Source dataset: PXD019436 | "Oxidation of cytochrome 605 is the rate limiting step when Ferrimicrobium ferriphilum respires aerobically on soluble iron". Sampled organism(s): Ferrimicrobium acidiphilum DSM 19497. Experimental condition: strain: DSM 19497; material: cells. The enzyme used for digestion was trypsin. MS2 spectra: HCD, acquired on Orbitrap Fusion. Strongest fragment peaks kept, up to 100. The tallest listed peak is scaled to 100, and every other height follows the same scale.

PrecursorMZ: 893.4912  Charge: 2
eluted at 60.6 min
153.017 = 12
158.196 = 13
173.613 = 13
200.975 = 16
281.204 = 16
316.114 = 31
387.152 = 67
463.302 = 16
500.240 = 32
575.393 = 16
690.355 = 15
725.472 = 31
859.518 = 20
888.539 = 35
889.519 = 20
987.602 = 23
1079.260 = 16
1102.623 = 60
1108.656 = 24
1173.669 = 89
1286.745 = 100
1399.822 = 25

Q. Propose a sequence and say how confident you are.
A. DAEAILADVYNPLILR
Posterior probability: 99%

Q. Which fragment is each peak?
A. y6 (725.472) | y7 +Y (888.539) | y8 +V (987.602) | y9 +D (1102.623) | y10 +A (1173.669) | y11 +L (1286.745) | y12 +I (1399.822) | b3 +DAE (316.114) | b4 +A (387.152) | b5 +I (500.240)